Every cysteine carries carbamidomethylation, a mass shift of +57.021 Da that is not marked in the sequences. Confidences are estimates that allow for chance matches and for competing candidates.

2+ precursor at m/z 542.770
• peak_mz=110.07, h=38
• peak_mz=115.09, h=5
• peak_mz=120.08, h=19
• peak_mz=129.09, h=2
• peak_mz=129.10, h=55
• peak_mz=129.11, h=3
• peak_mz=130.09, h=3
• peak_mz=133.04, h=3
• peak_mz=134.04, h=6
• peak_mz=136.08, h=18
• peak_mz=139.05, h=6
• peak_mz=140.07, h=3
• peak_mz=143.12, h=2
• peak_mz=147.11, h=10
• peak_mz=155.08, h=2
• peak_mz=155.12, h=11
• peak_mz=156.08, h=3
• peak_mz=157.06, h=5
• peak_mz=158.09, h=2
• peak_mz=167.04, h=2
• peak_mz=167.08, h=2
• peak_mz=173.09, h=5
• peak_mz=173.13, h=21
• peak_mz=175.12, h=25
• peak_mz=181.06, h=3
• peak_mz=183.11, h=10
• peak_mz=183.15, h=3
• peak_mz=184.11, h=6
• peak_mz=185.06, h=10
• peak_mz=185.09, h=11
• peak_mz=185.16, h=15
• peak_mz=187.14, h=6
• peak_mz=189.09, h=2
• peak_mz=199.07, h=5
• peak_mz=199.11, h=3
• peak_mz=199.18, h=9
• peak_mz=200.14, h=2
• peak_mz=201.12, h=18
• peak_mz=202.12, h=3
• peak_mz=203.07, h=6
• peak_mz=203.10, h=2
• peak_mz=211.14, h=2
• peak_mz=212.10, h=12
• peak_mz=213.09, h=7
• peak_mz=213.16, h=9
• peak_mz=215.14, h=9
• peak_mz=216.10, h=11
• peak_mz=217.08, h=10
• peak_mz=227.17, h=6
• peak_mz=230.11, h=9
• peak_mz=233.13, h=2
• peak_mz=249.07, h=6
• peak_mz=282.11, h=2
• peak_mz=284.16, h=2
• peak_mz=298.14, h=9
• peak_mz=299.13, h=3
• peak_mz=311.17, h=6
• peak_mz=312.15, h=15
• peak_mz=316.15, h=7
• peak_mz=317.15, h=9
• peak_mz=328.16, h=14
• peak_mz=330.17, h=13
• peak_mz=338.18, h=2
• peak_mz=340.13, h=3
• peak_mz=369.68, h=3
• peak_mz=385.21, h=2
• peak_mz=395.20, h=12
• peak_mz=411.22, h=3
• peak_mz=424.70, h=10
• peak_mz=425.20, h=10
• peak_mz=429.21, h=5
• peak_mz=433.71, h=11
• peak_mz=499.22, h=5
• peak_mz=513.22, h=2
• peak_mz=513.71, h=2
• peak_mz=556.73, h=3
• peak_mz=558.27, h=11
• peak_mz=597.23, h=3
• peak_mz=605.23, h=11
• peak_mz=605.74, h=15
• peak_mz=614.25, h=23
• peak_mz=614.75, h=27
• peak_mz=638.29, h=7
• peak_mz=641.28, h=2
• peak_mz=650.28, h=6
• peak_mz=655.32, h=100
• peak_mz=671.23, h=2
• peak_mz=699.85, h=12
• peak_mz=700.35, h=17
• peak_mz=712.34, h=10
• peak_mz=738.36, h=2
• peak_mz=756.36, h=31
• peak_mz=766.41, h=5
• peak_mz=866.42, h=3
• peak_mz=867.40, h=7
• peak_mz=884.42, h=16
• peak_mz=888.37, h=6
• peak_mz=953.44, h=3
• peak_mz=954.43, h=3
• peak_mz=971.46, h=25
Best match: LSQTPYGYR 90%
Elemental formula: C49H73N13O15; Calculated monoisotopic mass: 1083.5349 Da; Taxon: Homo sapiens
Interpreted peaks:
- 175.12: y1
- 338.18: y2
- 395.20: y3
- 558.27: y4
- 655.32: y5
- 328.16: y5 2+
- 756.36: y6
- 884.42: y7
- 971.46: y8
- 201.12: b2
- 158.09: y1-NH3
- 638.29: y5-NH3
- 738.36: y6-H2O
- 369.68: y6-H2O 2+
- 866.42: y7-H2O
- 867.40: y7-NH3
- 433.71: y7-H2O 2+
- 953.44: y8-H2O
- 954.43: y8-NH3
- 183.11: b2-H2O
- 311.17: b3-H2O
- 312.15: b3-NH3
- 173.13: a2
- 299.13: internal SQT-H2O
- 317.15: internal SQT
- 129.11: imm R
- 136.08: imm Y

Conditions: Source organism: Homo sapiens. Experimental condition: material: urine; clinical group: healthy; extract: protein fraction (ultrafiltration retentate, digested); fraction: fraction 6; method: LC-MS/MS, Q Exactive. Ions fragmented via HCD.